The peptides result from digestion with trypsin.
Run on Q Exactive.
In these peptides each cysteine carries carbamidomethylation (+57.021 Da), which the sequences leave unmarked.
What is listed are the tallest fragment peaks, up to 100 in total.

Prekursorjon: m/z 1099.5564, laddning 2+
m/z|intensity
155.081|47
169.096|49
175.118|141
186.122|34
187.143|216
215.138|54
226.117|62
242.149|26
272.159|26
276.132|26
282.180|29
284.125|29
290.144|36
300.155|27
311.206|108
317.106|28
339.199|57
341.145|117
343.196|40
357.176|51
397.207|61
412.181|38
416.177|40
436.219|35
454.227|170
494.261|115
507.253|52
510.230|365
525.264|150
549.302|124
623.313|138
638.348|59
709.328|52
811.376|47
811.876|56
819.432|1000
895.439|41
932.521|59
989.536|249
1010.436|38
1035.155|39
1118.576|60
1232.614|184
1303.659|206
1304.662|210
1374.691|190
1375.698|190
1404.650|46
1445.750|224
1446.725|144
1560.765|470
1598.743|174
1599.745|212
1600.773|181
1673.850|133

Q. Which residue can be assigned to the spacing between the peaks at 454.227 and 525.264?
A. The separation is 71.037, consistent with alanine (A) at residue mass 71.037.

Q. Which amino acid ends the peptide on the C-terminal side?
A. Arginine, written R.

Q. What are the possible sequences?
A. DAIGPAIDAAANEGIPVIGYDR [99%]

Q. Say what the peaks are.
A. 155.081 int. GP, 169.096 int. PA, 175.118 y1, 226.117 int. GPA, 242.149 int. AIG, 272.159 a3, 282.180 int. PAI, 290.144 y2, 300.155 b3, 339.199 int. AIGP, 357.176 b4, 397.207 int. PAID, 436.219 b5-H2O, 454.227 b5, 507.253 b6-H2O, 510.230 y4, 525.264 b6, 623.313 y5, 638.348 b7, 819.432 y7, 895.439 b10, 932.521 y8, 989.536 y9, 1118.576 y10, 1232.614 y11, 1303.659 y12, 1304.662 y12 M+1, 1374.691 y13, 1375.698 y13 M+1, 1445.750 y14, 1560.765 y15, 1673.850 y16

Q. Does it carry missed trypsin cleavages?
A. No site was missed.